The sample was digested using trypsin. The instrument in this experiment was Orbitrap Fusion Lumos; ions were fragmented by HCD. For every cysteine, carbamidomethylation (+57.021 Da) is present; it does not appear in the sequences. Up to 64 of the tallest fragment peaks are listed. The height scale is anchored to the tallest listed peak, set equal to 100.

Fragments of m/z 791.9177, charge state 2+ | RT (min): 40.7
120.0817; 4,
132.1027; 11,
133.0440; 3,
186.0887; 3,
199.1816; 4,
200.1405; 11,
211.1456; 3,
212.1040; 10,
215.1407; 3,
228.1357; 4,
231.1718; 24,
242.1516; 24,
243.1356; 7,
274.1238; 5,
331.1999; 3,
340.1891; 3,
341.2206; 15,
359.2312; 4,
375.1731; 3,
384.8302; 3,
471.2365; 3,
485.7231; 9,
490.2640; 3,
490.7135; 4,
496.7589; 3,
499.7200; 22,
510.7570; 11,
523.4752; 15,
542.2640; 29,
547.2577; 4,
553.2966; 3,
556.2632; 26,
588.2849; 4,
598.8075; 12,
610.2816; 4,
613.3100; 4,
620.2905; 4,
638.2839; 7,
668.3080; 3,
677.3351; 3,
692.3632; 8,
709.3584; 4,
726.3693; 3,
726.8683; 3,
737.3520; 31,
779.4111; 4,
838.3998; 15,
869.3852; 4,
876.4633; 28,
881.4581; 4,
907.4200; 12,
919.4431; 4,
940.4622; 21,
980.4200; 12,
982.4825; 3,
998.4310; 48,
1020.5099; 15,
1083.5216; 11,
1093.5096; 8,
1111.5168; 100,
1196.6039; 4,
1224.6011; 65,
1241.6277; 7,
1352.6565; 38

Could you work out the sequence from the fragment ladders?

Precursor at m/z 791.9177 and 2+, hence neutral mass 1581.821 Da.

y series, reading in from the C-terminus, initial value water plus a proton (19.018):
y1 132.1027: +113.0849 = L/I
y2 231.1718: +99.0691 = V
y3 359.2312: +128.0594 = Q
From the last y ion up to MH+: 1223.60 = a gap that this step does not resolve

The b-ion series, read from the N-terminus, with a start of 1.007 (one proton):
b2 243.1356: +242.1283 = possibly E + L/I, or K + N (order not shown)
b ion 638.2839: +395.1483 = a gap that this step does not resolve
b ion 737.3520: +99.0681 = V
b ion 838.3998: +101.0478 = T
b ion 998.4310: +160.0312 = C(+57.02)
b ion 1111.5168: +113.0858 = L/I
b ion 1224.6011: +113.0843 = L/I
b ion 1352.6565: +128.0554 = Q
Difference between MH+ less water and the last b ion: 212.16 = possibly L/I + V (order not shown)

From these steps alone: <gap 242.1283><gap 395.1483>VTCLLQVL. L = Leu or Ile.

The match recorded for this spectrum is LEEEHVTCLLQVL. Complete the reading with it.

LE accounts for the 242.1283 gap (calc. 242.127).
EEH accounts for the 395.1483 gap (calc. 395.144).
Whole peptide: calculated 1581.807 Da, measured 1581.821.

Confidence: 0.99
Peak labels:
  1111.5168 b9
  1224.6011 b10
  998.4310 b8
  1352.6565 b11
  737.3520 b6
  556.2632 b9(2+)
  242.1516 internal LQ
  231.1718 y2
  499.7200 b8(2+)
  838.3998 b7
  341.2206 y3-H2O
  980.4200 b8-H2O
  200.1405 internal QV-CO
  1083.5216 a9
  132.1027 y1
  1093.5096 b9-H2O
  638.2839 b5
  243.1356 b2
  274.1238 internal CL
  359.2312 y3
  1196.6039 a10
  228.1357 internal QV
  547.2577 b9-H2O(2+)
  490.7135 b8-H2O(2+)
  709.3584 a6
  726.8683 b12(2+) 13C
  215.1407 a2
  133.0440 imm(C(cam))
  726.3693 b12(2+)
  375.1731 internal TCL